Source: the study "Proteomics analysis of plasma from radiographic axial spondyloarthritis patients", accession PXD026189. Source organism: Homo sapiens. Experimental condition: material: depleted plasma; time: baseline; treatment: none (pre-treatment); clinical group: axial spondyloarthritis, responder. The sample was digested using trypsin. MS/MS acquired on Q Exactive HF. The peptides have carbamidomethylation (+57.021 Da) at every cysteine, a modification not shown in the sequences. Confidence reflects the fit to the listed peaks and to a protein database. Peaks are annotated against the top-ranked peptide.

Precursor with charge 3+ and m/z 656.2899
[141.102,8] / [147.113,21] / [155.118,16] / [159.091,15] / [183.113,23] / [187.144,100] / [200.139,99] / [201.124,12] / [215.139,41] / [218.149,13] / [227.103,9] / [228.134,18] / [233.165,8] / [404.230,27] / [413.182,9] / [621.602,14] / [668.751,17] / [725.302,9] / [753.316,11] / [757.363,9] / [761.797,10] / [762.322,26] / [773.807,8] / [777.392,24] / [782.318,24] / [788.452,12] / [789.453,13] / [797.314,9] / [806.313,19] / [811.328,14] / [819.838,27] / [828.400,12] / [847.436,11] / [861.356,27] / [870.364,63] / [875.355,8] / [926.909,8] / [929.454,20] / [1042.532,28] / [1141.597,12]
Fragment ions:
147.113	y1+
159.091	imm. W
187.144	LT-CO internal
200.139	a2+
201.124	y2-NH3+
215.139	LT internal
218.149	y2+
228.134	b2+
404.230	y3+
753.316	y12-H2O++
762.322	y12++
811.328	y13-NH3++
819.838	y13++
847.436	y7+
861.356	y14-H2O++
870.364	y14++
926.909	y15++
Possible sequences:
* NLTDFAEQYSIQDWAK plus a potassium ion in place of a proton (+37.956 Da), site not determined (highly likely, 90%)
Protein: Apolipoprotein B-100 (APOB, P04114)
Observed mass: 1965.848 Da